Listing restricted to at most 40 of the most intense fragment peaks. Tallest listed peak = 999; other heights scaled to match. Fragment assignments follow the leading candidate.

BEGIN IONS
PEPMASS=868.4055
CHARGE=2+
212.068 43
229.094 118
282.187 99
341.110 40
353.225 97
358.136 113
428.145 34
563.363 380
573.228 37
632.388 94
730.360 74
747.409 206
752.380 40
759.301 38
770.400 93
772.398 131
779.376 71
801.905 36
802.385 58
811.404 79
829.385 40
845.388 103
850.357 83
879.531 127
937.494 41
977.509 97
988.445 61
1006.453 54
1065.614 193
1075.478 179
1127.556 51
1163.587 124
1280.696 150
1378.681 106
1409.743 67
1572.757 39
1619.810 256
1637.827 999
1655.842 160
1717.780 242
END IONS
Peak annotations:
mz,ion
282.187,y2
353.225,y3
563.363,y5
730.360,y6
845.388,y7
977.509,y8
1163.587,y9
1378.681,y11
229.094,b2
358.136,b3
573.228,b5
759.301,b6
1006.453,b8
632.388,y6-98
747.409,y7-98
879.531,y8-98
1065.614,y9-98
1280.696,y11-98
1409.743,y12-98
802.385,y13-18^2
212.068,b2-17
341.110,b3-17
428.145,b4-17
988.445,b8-18
1075.478,b9-98
First choice: NNESQWK(+4)DS(ph)PLATR(+6) (0.99)
Monoisotopic mass: 1734.7972 Da; Backbone bonds with an ion: 9 of 13; Residues whose order the peaks leave open: S4-Q5, P10-L11, T13-R14

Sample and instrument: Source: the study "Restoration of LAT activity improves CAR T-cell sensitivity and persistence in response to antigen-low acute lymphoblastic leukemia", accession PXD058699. Sample species: Homo sapiens. Proteins were cut into peptides with trypsin. The instrument used was Q Exactive HF-X. Fragment m/z values are singly charged equivalents where a charge could be assigned, and as recorded otherwise.